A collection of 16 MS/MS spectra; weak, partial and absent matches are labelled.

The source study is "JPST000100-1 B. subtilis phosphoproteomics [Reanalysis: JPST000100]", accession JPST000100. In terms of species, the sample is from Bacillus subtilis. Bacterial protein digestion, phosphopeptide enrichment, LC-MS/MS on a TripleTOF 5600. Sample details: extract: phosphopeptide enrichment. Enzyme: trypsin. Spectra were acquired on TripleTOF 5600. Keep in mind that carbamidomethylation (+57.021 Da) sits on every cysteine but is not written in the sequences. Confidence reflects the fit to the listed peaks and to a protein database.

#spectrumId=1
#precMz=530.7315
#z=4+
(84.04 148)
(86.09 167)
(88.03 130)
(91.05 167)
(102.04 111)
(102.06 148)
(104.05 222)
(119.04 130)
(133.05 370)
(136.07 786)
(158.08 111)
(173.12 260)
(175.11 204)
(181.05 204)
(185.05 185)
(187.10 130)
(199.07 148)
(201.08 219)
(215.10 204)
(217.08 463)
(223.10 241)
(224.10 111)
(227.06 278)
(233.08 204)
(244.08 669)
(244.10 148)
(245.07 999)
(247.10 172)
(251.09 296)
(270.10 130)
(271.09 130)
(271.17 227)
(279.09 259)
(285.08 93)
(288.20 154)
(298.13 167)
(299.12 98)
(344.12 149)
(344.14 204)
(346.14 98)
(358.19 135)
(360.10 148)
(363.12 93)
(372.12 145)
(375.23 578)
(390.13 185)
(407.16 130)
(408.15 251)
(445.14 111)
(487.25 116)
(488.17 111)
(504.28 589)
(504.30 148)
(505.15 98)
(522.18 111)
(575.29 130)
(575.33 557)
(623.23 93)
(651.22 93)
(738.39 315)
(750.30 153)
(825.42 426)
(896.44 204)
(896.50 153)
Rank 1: DQYDEVVDEMASYAESLR
Est. probability: 0.99
Explained intensity: 26%
Backbone bonds with an ion: 11 of 17
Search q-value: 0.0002
Annotated peaks: 86.09 [Imm-L/I], 102.06 [Imm-E], 244.10 [b_2], 288.20 [y_2], 344.14 [internal-DEV], 375.23 [y_3], 390.13 [b_3-NH3], 407.16 [b_3], 487.25 [y_4-NH3], 504.28 [y_4], 522.18 [b_4], 623.23 [a_5], 651.22 [b_5], 738.39 [y_6], 750.30 [b_6], 825.42 [y_7], 896.44 [y_8]

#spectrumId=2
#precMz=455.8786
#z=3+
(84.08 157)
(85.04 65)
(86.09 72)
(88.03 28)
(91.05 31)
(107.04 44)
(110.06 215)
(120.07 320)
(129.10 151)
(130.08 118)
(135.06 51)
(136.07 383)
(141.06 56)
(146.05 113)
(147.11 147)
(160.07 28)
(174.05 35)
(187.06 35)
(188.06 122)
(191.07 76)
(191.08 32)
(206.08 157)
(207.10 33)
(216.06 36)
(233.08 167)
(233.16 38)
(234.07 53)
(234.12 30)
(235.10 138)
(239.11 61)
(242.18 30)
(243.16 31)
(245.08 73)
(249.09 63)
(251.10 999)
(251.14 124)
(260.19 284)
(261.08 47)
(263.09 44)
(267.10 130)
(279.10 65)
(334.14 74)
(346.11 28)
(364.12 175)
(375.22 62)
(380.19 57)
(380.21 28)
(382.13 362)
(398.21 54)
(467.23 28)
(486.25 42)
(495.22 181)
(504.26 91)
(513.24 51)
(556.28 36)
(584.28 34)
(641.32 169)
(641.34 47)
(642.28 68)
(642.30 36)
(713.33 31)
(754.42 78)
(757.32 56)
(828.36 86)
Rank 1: DYADFLHEDLK
Est. probability: 0.90
Explained intensity: 8%
Backbone bonds with an ion: 5 of 10
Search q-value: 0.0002
Annotated peaks: 242.18 [y_2-H2O], 279.10 [b_2], 375.22 [y_3], 486.25 [y_4-H2O], 504.26 [y_4], 641.32 [y_5], 754.42 [y_6]

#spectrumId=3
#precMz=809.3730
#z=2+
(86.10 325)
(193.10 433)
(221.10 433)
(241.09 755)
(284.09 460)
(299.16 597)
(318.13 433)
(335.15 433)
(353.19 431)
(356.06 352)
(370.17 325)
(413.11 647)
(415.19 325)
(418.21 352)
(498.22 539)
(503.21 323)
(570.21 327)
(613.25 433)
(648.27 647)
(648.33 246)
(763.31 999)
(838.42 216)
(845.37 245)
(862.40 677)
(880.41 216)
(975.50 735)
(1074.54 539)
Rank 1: EEDGIVLVDQNACR
Est. probability: 0.90
Explained intensity: 29%
Backbone bonds with an ion: 4 of 13
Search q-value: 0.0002
Annotated peaks: 86.10 [Imm-L/I], 318.13 [y_2-NH3], 335.15 [y_2], 763.31 [y_6], 845.37 [y_7-NH3], 862.40 [y_7], 1074.54 [y_9]

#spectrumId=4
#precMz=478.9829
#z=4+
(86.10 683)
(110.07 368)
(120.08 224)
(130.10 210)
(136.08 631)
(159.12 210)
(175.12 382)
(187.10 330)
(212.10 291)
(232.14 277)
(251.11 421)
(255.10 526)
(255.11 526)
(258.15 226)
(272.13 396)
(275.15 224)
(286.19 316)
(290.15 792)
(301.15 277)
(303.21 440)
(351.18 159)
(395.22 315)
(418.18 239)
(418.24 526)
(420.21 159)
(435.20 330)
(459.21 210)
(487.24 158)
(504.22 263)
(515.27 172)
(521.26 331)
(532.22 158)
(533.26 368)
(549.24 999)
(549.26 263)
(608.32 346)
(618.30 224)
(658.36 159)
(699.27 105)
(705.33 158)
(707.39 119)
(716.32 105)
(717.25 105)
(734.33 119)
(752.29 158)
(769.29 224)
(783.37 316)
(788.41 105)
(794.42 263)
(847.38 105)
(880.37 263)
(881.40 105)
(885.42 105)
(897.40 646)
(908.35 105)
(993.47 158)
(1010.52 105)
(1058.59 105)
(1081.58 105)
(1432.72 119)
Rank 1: DRYNPSVAINSYDDRK
Est. probability: 0.90
Explained intensity: 38%
Backbone bonds with an ion: 7 of 15
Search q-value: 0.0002
Annotated peaks: 86.10 [Imm-L/I], 136.08 [Imm-Y], 258.15 [internal-SVA], 272.13 [b_2], 286.19 [y_2-NH3], 418.18 [b_3-NH3], 418.24 [y_3], 435.20 [b_3], 532.22 [b_4-NH3], 533.26 [y_4], 549.24 [b_4], 783.37 [y_6], 880.37 [y_7-NH3], 885.42 [b_8-H2O], 897.40 [y_7], 993.47 [y_8-NH3]

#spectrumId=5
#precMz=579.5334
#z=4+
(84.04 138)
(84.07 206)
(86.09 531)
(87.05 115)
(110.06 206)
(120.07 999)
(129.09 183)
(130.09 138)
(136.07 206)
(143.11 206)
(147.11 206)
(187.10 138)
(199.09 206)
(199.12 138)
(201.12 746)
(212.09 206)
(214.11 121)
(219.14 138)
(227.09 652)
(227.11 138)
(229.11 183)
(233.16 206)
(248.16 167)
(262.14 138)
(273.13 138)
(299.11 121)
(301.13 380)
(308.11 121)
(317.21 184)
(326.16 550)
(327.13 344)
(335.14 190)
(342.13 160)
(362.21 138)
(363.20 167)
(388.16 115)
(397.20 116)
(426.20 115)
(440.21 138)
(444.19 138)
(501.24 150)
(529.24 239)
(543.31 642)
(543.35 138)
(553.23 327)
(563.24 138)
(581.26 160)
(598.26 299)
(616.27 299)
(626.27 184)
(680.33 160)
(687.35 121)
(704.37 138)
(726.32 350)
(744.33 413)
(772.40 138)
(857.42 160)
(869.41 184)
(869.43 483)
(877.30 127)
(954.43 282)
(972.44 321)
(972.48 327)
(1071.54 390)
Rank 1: DLYHSQLDVFLDPNDPEVAK
Est. probability: 0.90
Explained intensity: 32%
Backbone bonds with an ion: 9 of 19
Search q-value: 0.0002
Annotated peaks: 130.09 [y_1-NH3], 317.21 [y_3], 327.13 [internal-DPN], 342.13 [internal-DPE], 440.21 [internal-LDPN], 501.24 [a_4], 529.24 [b_4], 543.31 [y_5], 553.23 [internal-PNDPE], 598.26 [b_5-H2O], 616.27 [b_5], 726.32 [b_6-H2O], 744.33 [b_6], 772.40 [y_7], 857.42 [b_7], 869.43 [y_8], 954.43 [b_8-H2O], 972.44 [b_8]

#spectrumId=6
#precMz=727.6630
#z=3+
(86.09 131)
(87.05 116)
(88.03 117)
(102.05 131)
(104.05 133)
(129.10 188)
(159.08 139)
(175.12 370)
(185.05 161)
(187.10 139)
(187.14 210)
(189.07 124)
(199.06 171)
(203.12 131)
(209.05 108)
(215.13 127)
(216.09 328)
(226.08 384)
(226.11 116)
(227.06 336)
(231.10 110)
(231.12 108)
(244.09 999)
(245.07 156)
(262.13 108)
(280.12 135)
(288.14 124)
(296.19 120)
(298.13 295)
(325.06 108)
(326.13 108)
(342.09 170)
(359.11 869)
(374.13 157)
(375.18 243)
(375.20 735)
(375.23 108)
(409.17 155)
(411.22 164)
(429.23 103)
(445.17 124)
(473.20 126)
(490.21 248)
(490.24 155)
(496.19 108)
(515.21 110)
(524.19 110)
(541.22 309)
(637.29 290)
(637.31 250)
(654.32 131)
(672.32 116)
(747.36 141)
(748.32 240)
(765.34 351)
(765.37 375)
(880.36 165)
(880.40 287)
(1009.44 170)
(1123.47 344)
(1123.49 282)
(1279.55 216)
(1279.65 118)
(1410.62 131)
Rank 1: NEDVTIVMGVNEDQFDAER
Est. probability: 0.99
Explained intensity: 36%
Backbone bonds with an ion: 11 of 18
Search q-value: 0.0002
Annotated peaks: 175.12 [y_1], 288.14 [internal-VMG], 342.09 [b_3-NH3], 359.11 [b_3], 375.20 [y_3], 429.23 [internal-DVTI], 473.20 [y_4-NH3], 490.21 [y_4], 541.22 [b_5-H2O], 637.29 [y_5], 672.32 [b_6], 748.32 [y_6-NH3], 765.34 [y_6], 880.36 [y_7], 1123.47 [y_9], 1279.55 [y_11], 1410.62 [y_12]

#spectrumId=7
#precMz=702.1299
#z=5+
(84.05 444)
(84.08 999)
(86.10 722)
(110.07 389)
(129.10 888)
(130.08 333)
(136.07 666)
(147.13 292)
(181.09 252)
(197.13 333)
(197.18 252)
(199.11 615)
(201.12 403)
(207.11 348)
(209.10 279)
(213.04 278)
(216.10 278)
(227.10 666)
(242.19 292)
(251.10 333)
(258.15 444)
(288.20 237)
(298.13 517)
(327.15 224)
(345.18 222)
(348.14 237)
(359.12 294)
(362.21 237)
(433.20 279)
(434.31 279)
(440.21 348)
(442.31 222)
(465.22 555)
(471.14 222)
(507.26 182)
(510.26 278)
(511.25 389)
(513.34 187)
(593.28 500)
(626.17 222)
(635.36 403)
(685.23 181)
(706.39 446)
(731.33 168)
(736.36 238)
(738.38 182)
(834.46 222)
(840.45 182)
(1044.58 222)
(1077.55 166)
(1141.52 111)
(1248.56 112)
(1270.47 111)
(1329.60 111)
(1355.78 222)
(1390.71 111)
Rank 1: KLGGAAHAQPIKLDYCSNCNDELNTPEAYEK
Est. probability: 0.60
Annotated peaks: 84.05 [Imm-E-H2O], 84.08 [Imm-K-NH3], 86.10 [Imm-L/I], 129.10 [y_1-H2O], 130.08 [y_1-NH3], 136.07 [Imm-Y], 258.15 [y_2-H2O], 510.26 [y_4], 635.36 [b_7], 706.39 [b_8], 736.36 [y_6], 834.46 [b_9], 1044.58 [b_11]

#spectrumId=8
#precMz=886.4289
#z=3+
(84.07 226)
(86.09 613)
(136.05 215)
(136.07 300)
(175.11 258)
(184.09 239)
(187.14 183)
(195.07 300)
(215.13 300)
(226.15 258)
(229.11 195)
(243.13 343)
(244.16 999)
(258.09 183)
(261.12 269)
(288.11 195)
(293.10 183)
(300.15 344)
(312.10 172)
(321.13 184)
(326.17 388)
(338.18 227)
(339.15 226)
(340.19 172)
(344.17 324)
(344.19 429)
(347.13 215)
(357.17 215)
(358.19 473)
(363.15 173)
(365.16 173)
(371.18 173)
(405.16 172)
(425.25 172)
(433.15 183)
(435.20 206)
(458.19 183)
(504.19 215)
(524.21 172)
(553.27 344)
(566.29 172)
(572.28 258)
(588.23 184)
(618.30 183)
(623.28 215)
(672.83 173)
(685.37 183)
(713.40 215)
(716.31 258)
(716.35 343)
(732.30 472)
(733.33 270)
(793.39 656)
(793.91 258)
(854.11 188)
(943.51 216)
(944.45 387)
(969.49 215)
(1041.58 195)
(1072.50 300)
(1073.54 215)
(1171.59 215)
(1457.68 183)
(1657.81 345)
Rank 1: LETLIDVLEDDDDVQEVYTNYR
Est. probability: 0.90
Explained intensity: 16%
Backbone bonds with an ion: 7 of 21
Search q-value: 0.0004
Annotated peaks: 243.13 [b_2], 326.17 [b_3-H2O], 338.18 [y_2], 344.19 [b_3], 435.20 [y_3-NH3], 553.27 [y_4], 685.37 [b_6], 944.45 [y_7], 1072.50 [y_8]

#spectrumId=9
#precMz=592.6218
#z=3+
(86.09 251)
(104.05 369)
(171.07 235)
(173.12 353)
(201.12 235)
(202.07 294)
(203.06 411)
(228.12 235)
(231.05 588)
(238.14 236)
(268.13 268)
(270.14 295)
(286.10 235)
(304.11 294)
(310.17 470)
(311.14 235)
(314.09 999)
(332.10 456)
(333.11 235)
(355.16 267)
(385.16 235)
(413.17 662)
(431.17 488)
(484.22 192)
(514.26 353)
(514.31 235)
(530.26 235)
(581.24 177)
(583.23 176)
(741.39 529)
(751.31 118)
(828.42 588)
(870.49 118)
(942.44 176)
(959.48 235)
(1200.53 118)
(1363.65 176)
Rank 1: DDTVVSTVMSNLGFYK
Est. probability: 0.90
Explained intensity: 44%
Backbone bonds with an ion: 6 of 15
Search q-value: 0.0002
Annotated peaks: 104.05 [Imm-M], 304.11 [a_3], 314.09 [b_3-H2O], 332.10 [b_3], 413.17 [b_4-H2O], 431.17 [b_4], 514.26 [y_4], 741.39 [y_6], 828.42 [y_7], 942.44 [y_8-NH3], 959.48 [y_8]

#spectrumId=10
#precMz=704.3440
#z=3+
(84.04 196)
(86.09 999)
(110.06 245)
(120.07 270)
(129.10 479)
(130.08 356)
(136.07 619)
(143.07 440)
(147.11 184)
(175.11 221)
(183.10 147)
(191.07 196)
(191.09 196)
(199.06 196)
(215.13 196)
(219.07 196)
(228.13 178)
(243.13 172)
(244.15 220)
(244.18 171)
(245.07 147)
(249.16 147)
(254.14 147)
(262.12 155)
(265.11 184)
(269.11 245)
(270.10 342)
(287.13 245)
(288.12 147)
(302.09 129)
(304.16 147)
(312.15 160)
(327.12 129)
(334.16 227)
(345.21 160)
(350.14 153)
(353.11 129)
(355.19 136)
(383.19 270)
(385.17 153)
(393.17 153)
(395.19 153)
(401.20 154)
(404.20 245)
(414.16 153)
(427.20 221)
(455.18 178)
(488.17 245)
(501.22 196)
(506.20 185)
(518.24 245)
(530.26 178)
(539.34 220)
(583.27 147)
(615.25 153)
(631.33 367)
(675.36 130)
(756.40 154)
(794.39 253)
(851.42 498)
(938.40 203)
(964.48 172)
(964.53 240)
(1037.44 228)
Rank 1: SMESAIEIGQTLGYINCPK
Est. probability: 0.90
Explained intensity: 16%
Backbone bonds with an ion: 7 of 18
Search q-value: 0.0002
Annotated peaks: 191.09 [a_2], 404.20 [y_3], 501.22 [y_4-NH3], 506.20 [b_5], 518.24 [y_4], 631.33 [y_5], 794.39 [y_6], 851.42 [y_7], 964.48 [y_8]

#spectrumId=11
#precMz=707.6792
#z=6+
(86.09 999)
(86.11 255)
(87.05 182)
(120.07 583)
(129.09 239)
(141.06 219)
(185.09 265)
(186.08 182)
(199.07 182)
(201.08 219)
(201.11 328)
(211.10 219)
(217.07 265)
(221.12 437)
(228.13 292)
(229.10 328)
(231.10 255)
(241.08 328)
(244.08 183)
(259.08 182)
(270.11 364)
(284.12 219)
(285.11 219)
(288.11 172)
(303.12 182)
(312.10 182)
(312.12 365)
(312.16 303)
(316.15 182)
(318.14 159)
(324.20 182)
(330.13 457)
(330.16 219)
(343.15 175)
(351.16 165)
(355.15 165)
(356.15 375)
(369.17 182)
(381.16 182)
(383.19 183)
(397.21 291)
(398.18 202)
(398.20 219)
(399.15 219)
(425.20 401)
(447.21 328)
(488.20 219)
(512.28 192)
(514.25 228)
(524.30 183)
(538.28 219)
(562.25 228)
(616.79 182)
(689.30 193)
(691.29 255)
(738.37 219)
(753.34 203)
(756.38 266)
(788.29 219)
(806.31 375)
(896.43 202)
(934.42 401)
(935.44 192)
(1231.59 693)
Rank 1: EEALLAEASEVLGSSSNTFSVLNNADITFPSIKDEDGNEK
Est. probability: 0.60
Annotated peaks: 231.10 [a_2], 312.12 [b_3-H2O], 316.15 [internal-SEV], 330.13 [b_3], 425.20 [b_4-H2O], 447.21 [y_4], 538.28 [b_5-H2O], 562.25 [y_5], 691.29 [y_6], 738.37 [b_7-H2O], 756.38 [b_7], 788.29 [y_7-H2O], 806.31 [y_7], 896.43 [b_9-H2O], 934.42 [y_8], 1231.59 [y_11]

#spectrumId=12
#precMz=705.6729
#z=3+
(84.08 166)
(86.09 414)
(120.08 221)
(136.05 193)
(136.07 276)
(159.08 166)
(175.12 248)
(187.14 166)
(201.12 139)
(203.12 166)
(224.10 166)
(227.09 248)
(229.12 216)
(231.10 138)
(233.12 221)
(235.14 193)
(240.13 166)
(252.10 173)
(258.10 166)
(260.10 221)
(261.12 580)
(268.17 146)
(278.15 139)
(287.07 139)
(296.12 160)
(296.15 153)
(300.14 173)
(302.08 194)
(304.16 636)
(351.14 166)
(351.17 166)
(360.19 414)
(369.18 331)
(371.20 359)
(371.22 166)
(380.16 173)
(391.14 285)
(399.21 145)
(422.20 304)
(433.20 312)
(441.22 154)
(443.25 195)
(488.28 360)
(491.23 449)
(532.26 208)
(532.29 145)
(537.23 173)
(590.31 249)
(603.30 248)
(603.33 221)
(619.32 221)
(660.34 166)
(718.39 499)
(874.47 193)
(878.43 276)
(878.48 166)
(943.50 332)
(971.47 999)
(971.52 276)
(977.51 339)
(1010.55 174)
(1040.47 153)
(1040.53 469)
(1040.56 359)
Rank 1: KPYVMVCVPS(+79.97)GITAVEER
Est. probability: 0.75
Runners-up: KPYVMVCVPSGIT(+79.97)AVEER (0.25)
The peaks do not settle the modification site.
Annotated peaks, taking the likeliest candidate: 84.08 [Imm-K-NH3], 304.16 [y_2], 360.19 [internal-PYV], 433.20 [y_3], 488.28 [b_4], 619.32 [b_5], 718.39 [b_6], 874.47 [y_8], 878.43 [b_7], 943.50 [y_9-H3PO4], 977.51 [b_8], 1040.53 [y_10-H3PO4]

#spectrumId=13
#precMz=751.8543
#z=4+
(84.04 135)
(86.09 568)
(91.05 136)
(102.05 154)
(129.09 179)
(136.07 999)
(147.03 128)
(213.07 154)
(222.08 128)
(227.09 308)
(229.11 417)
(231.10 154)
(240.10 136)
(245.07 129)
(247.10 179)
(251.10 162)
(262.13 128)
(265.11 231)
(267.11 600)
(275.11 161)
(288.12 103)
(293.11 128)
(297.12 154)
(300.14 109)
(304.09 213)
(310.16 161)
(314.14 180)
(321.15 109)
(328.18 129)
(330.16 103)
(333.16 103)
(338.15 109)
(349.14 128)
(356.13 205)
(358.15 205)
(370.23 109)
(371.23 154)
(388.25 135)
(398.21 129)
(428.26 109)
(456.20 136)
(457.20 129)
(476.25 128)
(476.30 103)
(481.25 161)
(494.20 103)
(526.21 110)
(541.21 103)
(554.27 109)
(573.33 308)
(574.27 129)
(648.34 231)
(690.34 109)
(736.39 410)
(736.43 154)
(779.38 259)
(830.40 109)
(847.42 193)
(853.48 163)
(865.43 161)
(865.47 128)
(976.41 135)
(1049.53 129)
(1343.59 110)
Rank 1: MYETEGFKLEDILDEYYEYGQQIK
Est. probability: 0.60
Annotated peaks: 267.11 [a_2], 388.25 [y_3], 573.33 [y_5], 736.39 [y_6], 847.42 [y_7-H2O], 865.43 [y_7]

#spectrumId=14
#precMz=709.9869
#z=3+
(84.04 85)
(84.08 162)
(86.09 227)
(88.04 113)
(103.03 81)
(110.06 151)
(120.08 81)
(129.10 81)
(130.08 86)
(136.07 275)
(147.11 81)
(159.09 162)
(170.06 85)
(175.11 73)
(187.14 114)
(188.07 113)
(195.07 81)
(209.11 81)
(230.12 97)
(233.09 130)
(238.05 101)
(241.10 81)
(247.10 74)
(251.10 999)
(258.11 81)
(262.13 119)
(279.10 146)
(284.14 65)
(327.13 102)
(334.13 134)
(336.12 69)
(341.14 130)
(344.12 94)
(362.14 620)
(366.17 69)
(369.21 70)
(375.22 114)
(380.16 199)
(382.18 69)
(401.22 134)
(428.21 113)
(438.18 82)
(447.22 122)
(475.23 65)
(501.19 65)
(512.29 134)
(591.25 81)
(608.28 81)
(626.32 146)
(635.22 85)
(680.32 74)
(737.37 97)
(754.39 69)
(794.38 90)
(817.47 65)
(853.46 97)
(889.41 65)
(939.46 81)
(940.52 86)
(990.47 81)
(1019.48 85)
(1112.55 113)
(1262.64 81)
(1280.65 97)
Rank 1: DYTIWAVS(+79.97)GDSVQNHIDK
Est. probability: 0.55
Runners-up: DYT(+79.97)IWAVSGDSVQNHIDK (0.25); DYTIWAVSGDS(+79.97)VQNHIDK (0.10)
The peaks do not settle the modification site.
Annotated peaks, taking the likeliest candidate: 84.08 [Imm-K-NH3], 88.04 [a_1], 279.10 [b_2], 362.14 [b_3-H2O], 512.29 [y_4], 626.32 [y_5], 737.37 [y_6-NH3], 754.39 [y_6], 853.46 [y_7], 1112.55 [y_10]

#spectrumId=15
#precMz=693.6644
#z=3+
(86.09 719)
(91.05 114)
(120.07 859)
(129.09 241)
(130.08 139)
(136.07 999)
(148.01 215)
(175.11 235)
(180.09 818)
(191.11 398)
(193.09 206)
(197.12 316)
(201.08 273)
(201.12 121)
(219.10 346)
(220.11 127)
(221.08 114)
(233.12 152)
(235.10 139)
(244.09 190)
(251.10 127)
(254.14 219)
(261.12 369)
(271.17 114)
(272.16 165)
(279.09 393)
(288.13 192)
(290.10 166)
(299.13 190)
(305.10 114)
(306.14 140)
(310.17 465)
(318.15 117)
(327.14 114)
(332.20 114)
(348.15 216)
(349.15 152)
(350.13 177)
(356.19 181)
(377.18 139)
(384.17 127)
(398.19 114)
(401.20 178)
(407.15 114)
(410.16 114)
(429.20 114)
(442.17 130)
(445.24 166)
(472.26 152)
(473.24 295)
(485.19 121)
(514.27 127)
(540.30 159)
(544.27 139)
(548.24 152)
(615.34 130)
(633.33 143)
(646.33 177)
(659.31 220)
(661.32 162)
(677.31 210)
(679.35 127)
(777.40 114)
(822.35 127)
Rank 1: IM(+15.99)LGTFALSSGYYDAYYK
Est. probability: 0.90
Explained intensity: 9%
Backbone bonds with an ion: 5 of 17
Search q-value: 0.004
Annotated peaks: 261.12 [b_2], 473.24 [y_3], 514.27 [b_5-H2O], 544.27 [y_4], 659.31 [y_5], 679.35 [b_6]

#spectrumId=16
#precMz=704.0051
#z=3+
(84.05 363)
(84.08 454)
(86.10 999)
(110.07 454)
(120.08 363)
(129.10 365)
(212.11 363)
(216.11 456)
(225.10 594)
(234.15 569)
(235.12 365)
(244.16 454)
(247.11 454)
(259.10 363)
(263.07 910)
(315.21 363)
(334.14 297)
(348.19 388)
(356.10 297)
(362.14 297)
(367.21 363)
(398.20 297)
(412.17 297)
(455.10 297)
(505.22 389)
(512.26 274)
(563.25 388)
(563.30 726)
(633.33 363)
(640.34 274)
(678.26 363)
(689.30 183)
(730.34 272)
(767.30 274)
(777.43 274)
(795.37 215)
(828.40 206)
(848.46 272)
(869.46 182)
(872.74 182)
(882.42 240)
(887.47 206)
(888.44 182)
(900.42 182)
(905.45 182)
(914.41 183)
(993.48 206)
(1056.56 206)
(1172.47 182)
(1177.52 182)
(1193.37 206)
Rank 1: DM(+15.99)VSQTIAGGSAAGATIGGTNSK
Est. probability: 0.90
Explained intensity: 27%
Backbone bonds with an ion: 6 of 22
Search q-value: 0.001
Annotated peaks: 86.10 [Imm-L/I], 129.10 [y_1-H2O], 234.15 [y_2], 263.07 [b_2], 334.14 [a_3], 348.19 [y_3], 362.14 [b_3], 848.46 [y_9], 887.47 [y_10-H2O], 888.44 [y_10-NH3], 905.45 [y_10]